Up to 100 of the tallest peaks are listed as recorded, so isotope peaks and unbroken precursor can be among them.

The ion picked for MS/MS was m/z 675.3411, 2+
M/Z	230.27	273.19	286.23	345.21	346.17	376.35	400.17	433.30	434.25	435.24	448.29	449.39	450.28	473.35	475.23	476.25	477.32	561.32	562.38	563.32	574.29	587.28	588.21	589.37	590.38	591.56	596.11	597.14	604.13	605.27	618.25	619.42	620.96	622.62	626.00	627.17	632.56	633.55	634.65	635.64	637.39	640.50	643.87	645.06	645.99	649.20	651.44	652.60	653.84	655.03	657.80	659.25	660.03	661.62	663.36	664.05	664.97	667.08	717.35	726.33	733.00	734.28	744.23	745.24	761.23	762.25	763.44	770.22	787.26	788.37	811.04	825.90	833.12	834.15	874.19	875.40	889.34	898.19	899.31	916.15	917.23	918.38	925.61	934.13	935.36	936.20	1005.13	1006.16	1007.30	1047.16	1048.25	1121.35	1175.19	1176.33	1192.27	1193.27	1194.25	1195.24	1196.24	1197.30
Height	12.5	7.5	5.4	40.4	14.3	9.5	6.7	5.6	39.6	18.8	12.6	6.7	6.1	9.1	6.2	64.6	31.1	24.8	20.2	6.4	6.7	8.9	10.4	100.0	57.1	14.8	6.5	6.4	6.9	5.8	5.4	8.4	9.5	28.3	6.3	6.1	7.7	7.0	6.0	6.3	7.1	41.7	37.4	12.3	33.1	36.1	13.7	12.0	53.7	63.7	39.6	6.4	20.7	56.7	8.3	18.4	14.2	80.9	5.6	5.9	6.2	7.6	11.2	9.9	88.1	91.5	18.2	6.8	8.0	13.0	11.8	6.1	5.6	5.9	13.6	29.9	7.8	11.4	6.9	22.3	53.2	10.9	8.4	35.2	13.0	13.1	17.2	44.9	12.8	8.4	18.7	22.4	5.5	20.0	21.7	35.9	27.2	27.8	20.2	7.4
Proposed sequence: [+229.1629]-DMIPTEMQR
Reliability: 99%
Molecular formula: C53[13C]4H97N14[15N]O18S2 | Theoretical neutral mass: 1348.6682 Da | Precursor mass error: -0.4 ppm | Explained intensity: 18% | Bonds covered: 4 of 8 | Protein match: Rho guanine nucleotide exchange factor 1 (ARHGEF1, Q92888) | Protein positions: 556-564 | Protein's organism: Homo sapiens | Neutral mass: 1348.668 Da | Order taken from the database: P4-E6, M7-R9
Ions assigned: 434.25 = y3; 761.23 = y6; 345.21 = b1; 476.25 = b2; 589.37 = b3; 286.23 = y2-NH3; 448.29 = a2; 561.32 = a3

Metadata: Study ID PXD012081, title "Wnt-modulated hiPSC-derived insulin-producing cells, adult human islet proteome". Sample source (organism): Homo sapiens. Conditions of this sample: run type: fraction series; material: hiPSC-derived pancreatic endocrine cells and adult pancreatic islets (mixed in TMT pool); extract: basic pH reversed-phase peptide fraction. Protease for the digest: trypsin. Note that the data were acquired on Orbitrap Fusion with CID fragmentation. Fragments were measured at unit resolution, so match them within 0.5 m/z.